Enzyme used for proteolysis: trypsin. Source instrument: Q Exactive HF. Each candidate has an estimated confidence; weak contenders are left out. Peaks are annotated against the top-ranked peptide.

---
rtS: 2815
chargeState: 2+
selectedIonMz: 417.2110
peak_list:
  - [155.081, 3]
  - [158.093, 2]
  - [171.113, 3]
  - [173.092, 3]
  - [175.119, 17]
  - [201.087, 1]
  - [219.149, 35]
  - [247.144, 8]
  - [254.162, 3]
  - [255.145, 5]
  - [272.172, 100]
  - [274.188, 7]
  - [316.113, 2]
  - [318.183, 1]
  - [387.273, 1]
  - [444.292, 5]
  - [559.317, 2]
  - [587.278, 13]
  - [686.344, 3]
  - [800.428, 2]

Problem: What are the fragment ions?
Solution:
- 272.172: y2
- 219.149: a2
- 175.119: y1
- 587.278: y5
- 247.144: b2
- 255.145: y2-NH3
- 686.344: y6
- 171.113: int(VA)
- 173.092: int(AE-CO)
- 254.162: y2-H2O
- 158.093: y1-NH3
- 316.113: int(AED)
- 201.087: int(AE)
- 318.183: b3

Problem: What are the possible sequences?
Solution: FVAEDPR [confident]

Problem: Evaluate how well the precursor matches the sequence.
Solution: theoretical_mz=417.2112; error=-0.6 ppm.